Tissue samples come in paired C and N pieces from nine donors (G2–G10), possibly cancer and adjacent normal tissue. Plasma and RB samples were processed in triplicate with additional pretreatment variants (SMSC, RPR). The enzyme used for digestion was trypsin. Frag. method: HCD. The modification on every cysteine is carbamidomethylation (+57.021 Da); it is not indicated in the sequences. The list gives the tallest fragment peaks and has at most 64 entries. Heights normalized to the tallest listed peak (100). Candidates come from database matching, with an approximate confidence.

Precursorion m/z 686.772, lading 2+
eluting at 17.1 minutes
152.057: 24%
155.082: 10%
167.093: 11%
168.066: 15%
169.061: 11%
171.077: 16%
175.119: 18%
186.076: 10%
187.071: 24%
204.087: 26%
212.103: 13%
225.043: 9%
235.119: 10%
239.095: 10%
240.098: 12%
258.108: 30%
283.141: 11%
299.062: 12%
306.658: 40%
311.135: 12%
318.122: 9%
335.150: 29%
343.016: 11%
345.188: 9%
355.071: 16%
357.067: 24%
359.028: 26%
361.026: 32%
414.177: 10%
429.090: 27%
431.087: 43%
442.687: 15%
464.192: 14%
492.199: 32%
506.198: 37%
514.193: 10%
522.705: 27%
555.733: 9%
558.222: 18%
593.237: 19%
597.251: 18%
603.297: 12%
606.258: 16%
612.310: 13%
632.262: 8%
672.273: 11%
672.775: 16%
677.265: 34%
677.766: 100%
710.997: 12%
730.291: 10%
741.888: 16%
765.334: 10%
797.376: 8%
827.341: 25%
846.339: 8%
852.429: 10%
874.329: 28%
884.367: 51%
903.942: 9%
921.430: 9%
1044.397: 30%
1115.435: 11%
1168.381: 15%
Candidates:
#1 EGAACGPHEECR | high
Modifications: only the fixed ones
Elemental formula: C52H81N19O21S2
Monoisotopic mass: 1371.5296 Da
Explained intensity: 40%
Cleavages seen: 10 of 11
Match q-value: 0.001
Precursor neutral mass: 1371.529 Da
Termini: one end was not made by the enzyme
Order not fixed by the main ion series: E1-G2
Fragment annotation: y1 = 175.119; y2 = 335.150; y3 = 464.192; y4 = 593.237; y5 = 730.291; y6 = 827.341; y6^2+ = 414.177; y7 = 884.367; y7^2+ = 442.687; y8 = 1044.397; y8^2+ = 522.705; y9 = 1115.435; y9^2+ = 558.222; b2 = 187.071; b3 = 258.108; y2-NH3 = 318.122; y8-NH3^2+ = 514.193; b2-H2O = 169.061; b3-H2O = 240.098; b4-H2O = 311.135; prec-H2O^2+ = 677.766